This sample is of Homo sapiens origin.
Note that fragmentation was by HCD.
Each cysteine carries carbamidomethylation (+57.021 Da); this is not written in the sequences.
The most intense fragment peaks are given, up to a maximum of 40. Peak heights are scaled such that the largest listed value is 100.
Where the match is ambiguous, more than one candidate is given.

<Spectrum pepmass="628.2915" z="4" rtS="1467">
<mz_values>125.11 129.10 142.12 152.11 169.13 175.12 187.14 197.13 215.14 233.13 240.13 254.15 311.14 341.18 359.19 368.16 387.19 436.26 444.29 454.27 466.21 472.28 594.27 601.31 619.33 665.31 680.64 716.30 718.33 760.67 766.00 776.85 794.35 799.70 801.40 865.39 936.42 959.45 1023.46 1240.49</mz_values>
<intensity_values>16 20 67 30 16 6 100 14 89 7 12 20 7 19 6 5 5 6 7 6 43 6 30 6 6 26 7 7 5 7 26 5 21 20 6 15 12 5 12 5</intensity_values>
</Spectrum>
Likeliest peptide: LTGSLGGGEDKGDGDKSAAEAQGM[Oxidation]SR
Reliability: good, 90%
Other candidates: none found
Formula: C98H164N32O43S
Monoisotopic mass: 2509.1351 Da
Bond coverage: 12 of 25
Protein: Complexin-3 (CPLX3, Q8WVH0)
Species: Homo sapiens
Measured neutral mass: 2509.137 Da
Peak labels:
175.12 y1
187.14 a2
197.13 b2-H2O
215.14 b2
254.15 b3-H2O
341.18 b4-H2O
359.19 b4
444.29 a5
454.27 b5-H2O
466.21 y4
472.28 b5
594.27 y5
601.31 y6-CH4SO
665.31 y6
766.00 y24+++
794.35 y7
799.70 y25+++
865.39 y8
936.42 y9
1023.46 y10